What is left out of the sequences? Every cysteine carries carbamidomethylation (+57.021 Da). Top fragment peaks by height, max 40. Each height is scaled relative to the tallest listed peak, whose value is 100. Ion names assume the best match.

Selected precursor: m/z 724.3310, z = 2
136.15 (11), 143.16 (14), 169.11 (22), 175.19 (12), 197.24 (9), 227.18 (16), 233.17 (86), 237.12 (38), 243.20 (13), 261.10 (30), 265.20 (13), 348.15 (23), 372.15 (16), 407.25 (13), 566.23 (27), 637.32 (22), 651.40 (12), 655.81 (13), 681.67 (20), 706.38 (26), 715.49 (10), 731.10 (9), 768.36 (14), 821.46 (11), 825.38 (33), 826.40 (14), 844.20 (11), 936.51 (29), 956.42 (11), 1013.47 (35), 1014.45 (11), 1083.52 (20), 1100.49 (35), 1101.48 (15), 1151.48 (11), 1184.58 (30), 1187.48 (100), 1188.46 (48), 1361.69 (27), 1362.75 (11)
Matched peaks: 175.19 = y1, 566.23 = y4, 637.32 = y5, 768.36 = y6, 825.38 = y7, 956.42 = y8, 1013.47 = y9, 1100.49 = y10, 1187.48 = y11, 261.10 = b2, 348.15 = b3, 1083.52 = y10-NH3, 243.20 = b2-H2O, 233.17 = a2, 407.25 = a4, 715.49 = p-H2O²⁺, 826.40 = y7 13C, 1014.45 = y9 13C, 1101.48 = y10 13C, 1188.46 = y11 13C
First choice: M(+15.99)ISSGMGMAPFFR [secure]
Modified residues: oxidation on M1
Molecular formula: C63H98N16O17S3
Monoisotopic mass: 1446.6458 Da
Mass error: +1.1 ppm
Intensity explained: 62%
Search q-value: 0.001
Observed mass: 1446.647 Da
Cleavage: one end was not made by the enzyme

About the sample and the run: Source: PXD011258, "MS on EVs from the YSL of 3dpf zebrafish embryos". Source organism: Danio rerio. Recorded for this sample: material: extracellular vesicles. The digesting enzyme was trypsin. Instrument: LTQ Orbitrap, HCD. Expect fragment mass errors of up to 0.5 m/z.